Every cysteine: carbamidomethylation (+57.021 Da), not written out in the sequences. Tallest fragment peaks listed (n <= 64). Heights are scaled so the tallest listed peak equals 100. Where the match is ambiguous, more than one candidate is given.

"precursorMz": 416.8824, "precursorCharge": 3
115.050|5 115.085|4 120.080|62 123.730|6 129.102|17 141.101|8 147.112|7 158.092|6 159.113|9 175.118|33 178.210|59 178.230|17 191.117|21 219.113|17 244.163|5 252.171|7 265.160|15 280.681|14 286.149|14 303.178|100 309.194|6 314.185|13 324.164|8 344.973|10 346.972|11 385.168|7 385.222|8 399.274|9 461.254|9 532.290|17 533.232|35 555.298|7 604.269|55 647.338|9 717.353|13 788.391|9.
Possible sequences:
  FAK[GG]AIADDQR	0.99
PTMs: a diglycine remnant of ubiquitin on K3
Explained intensity: 63%
Bond coverage: 7 of 9
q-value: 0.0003
From protein: Ubiquitin conjugation factor E4 B (UBE4B, O95155)
Species: Homo sapiens
Observed mass: 1247.625 Da
Residues the ladder does not order: F1-A2
Matched peaks:
m/z 120.080: immonium F
m/z 158.092: y1-NH3+
m/z 175.118: y1+
m/z 191.117: a2+
m/z 219.113: b2+
m/z 286.149: y2-NH3+
m/z 303.178: y2+
m/z 314.185: b5-H2O++
m/z 385.222: int(AK[GG]A)
m/z 461.254: b3+
m/z 532.290: b4+
m/z 533.232: y4+
m/z 604.269: y5+
m/z 717.353: y6+
m/z 788.391: y7+

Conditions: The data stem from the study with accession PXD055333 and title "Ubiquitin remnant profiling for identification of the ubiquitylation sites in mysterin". The material is from Homo sapiens. Conditions of this sample: strain: HEK293T; material: cells; genotype: mysterin RING finger mutant (H4014N) overexpression; extract: K-ε-GG ubiquitin remnant peptide enrichment. Digestion protease: trypsin. Precursors were fragmented using HCD; instrument: Orbitrap Fusion Lumos.